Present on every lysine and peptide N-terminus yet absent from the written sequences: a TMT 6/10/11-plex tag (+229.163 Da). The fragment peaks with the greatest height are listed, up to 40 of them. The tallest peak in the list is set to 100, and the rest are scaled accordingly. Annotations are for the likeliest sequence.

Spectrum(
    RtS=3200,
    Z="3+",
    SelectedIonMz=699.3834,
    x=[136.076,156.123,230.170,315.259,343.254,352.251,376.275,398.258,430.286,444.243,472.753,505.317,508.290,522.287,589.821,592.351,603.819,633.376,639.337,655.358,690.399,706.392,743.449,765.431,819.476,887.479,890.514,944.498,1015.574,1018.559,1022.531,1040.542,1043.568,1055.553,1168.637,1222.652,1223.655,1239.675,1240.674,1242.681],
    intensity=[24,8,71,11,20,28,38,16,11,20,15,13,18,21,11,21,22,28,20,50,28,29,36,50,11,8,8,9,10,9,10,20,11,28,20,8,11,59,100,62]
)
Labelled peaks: whole tag at 230.17, y1 at 376.28, y4 at 706.39, Imm-Y at 136.08, b9²⁺ at 603.82, y3 at 592.35, b8²⁺ at 522.29, b6²⁺ at 444.24, b10²⁺ at 639.34, b1 at 343.25, b7²⁺ at 472.75, y2 at 505.32, a1 at 315.26, y5 at 819.48, b8 at 1043.57, a8 at 1015.57, b7 at 944.50, b6 at 887.48, y6 at 890.51
Putative IDs:
1) LRSEGDGVYALNSEK [very high, 98%]
Formula: C85[13C]8H152N22[15N]2O30
Calculated monoisotopic mass: 2095.1315 Da
Precursor error: -1.5 ppm
Intensity explained: 39%
Cleavages seen: 10 of 14
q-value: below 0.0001
Source protein: Haptoglobin (LOC100067869, F6XWM5)
Residues: 77-91

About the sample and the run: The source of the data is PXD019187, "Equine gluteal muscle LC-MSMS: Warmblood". The specimen is from Equus caballus. The study asks which molecular changes drive myofibrillar myopathy (MFM) in Warmblood horses. Gluteus medius biopsies from 5 MFM and 4 control Warmblood horses were profiled by TMT10 quantitative proteomics alongside a separate mRNA-seq dataset. The sample: strain: Warmblood; material: gluteus medius muscle; mixed groups: myofibrillar myopathy and control horses in one TMT10 set; extract: RIPA buffer protein extract, tryptic peptides. The sample was digested using trypsin. Mass spectrometer used: Q Exactive HF.